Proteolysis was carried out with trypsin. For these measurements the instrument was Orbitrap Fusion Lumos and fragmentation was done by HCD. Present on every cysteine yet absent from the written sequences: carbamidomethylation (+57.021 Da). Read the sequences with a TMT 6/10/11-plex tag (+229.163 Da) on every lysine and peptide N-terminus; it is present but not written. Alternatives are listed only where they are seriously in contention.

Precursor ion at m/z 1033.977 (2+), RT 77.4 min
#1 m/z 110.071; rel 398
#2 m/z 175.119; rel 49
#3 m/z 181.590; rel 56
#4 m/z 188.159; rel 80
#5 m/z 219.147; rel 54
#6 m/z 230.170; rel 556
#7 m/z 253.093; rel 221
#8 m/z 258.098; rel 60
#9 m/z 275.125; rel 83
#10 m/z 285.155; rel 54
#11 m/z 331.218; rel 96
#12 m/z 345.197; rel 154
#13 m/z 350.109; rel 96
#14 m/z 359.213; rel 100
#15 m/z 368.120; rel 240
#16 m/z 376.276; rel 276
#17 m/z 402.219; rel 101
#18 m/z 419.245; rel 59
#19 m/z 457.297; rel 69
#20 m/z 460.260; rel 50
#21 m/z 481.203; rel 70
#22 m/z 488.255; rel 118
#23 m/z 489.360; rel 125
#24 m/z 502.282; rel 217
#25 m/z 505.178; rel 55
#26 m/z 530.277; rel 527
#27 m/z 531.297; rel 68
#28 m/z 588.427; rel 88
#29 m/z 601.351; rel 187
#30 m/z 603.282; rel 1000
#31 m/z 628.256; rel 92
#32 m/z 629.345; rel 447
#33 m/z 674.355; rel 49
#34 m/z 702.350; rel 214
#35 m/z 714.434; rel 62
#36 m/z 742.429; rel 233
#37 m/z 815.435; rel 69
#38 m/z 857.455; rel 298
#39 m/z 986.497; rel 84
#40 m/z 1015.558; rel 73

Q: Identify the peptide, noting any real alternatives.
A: DGQVIN(+0.98)ETSQHHDDLE
Confidence: 0.99
Other candidates: none found

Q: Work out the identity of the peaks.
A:
imm H 110.07
intact tag 230.17
internal GQV 285.16
b1 345.20
internal HDD 368.12
b2 402.22
internal HDDL 481.20
a3 502.28
internal HHDD 505.18
b3 530.28
a4 601.35
y5 628.26
b4 629.35
a5 714.43
b5 742.43
b6 857.46
b7 986.50

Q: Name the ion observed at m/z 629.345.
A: m/z 629.345 = b4; the first 4 residues (DGQV), charge 1+.

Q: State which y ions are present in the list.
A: y5.

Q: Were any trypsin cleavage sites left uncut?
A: Count: 0.